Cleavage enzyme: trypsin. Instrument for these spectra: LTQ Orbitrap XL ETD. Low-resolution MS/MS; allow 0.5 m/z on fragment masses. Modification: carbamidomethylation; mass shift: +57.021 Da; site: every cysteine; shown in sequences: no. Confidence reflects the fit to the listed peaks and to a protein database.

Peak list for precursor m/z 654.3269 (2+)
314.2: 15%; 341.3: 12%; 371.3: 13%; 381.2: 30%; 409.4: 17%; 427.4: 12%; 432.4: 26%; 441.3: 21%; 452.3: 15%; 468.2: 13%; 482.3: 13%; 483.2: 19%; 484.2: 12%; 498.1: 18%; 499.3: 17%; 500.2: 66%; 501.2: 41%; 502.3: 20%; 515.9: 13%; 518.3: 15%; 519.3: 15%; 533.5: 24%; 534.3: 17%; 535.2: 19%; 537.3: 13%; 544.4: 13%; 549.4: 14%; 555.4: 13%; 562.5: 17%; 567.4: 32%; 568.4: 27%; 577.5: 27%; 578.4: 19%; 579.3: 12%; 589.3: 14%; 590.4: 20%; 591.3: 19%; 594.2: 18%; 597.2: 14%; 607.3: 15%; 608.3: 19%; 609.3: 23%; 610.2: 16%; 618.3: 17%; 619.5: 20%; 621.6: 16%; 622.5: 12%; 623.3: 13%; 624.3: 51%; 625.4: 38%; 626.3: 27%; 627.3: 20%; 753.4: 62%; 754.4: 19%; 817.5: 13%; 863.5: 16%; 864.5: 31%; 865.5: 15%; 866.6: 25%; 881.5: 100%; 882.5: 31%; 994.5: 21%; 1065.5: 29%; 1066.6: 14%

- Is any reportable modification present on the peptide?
  Modifications to report: none.

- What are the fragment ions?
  {"452.3": "y4", "567.4": "y5 +D", "624.3": "y6 +G", "753.4": "y7 +E", "881.5": "y8 +Q", "441.3": "y8^2", "994.5": "y9 +I", "1065.5": "y10 +A", "533.5": "y10^2", "314.2": "b3 +ELA", "427.4": "b4 +I", "555.4": "b5 +Q", "607.3": "y6-17", "863.5": "y8-18", "409.4": "b4-18", "537.3": "b5-18", "754.4": "y7 M+1", "882.5": "y8 M+1", "1066.6": "y10 M+1"}

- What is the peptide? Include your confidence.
  - ELAIQEGDFASK 99%

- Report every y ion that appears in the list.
  y4, y5, y6, y7, y8, y9 and y10.